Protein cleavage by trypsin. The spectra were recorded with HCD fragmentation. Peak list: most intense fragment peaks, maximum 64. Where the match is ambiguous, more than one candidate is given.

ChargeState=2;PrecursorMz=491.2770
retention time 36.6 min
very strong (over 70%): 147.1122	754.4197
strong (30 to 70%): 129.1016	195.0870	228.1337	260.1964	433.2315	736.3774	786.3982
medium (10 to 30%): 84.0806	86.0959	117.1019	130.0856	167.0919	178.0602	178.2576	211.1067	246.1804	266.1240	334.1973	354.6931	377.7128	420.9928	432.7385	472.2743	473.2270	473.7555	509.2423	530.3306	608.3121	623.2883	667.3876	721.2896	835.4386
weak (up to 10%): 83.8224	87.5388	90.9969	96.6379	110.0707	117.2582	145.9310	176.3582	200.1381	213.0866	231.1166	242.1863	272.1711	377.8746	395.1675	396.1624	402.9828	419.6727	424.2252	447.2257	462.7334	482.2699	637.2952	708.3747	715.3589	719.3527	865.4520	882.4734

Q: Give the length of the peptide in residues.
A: Peptide length = 9 residues.

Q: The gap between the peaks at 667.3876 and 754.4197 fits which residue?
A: gap=87.0321; residue=serine (S); residue mass=87.0320

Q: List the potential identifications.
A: VQSHGNIVK - 0.99

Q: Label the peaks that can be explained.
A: 147.1122 is y1, 246.1804 is y2, 530.3306 is y5, 667.3876 is y6, 334.1973 is y6^2, 754.4197 is y7, 377.7128 is y7^2, 882.4734 is y8, 228.1337 is b2, 509.2423 is b5, 623.2883 is b6, 736.3774 is b7, 835.4386 is b8, 129.1016 is y1-H2O, 130.0856 is y1-NH3, 865.4520 is y8-NH3, 432.7385 is y8-H2O^2, 433.2315 is y8-NH3^2, 211.1067 is b2-NH3, 719.3527 is b7-NH3, 200.1381 is a2, 708.3747 is a7, 482.2699 is precursor-H2O^2, 396.1624 is internal SHGN, 84.0806 is K-NH3 immonium, 86.0959 is L/I immonium, 110.0707 is H immonium
Likely also present: GHAENPDIK (2+, m/z 490.74): 195.0870 is b2, 260.1964 is y2, 266.1240 is b3, 395.1675 is b4, 472.2743 is y4, 715.3589 is y6, 721.2896 is b7, 786.3982 is y7